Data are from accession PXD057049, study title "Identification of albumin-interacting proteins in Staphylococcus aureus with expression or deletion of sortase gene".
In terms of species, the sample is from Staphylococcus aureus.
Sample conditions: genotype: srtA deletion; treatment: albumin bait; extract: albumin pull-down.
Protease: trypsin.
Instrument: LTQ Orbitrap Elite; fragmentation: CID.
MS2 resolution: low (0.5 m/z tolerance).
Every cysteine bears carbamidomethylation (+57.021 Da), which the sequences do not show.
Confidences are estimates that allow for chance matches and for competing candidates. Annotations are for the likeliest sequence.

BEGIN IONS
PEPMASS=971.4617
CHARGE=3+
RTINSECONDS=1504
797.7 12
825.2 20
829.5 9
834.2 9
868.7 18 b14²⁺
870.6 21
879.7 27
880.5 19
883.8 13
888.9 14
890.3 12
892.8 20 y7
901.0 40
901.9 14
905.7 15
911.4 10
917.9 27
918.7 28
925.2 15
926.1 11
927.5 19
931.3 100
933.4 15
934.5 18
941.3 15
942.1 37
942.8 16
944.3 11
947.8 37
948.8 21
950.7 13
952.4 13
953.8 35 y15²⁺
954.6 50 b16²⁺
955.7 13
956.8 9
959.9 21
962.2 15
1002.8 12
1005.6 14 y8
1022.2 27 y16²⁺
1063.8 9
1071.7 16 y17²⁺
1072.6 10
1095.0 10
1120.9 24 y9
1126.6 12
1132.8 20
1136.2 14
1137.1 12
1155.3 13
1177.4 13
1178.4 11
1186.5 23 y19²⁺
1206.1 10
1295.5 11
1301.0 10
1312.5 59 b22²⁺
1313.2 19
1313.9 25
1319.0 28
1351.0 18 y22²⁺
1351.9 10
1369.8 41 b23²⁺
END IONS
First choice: LVTDLTKVHKE(+14.02)CCHGDLLE(+14.02)CADDR (confidence 0.30); LVTDLTKVHKE(+14.02)CCHGDLLECAD(+14.02)DR (confidence 0.25); LVTDLTKVHK(+14.02)ECCHGDLLE(+14.02)CADDR (confidence 0.10); LVTDLTKVHKE(+14.02)CCHGDLLECADD(+14.02)R (confidence 0.10)
The doubt is over which residue is modified.
Measured neutral mass: 2911.363 Da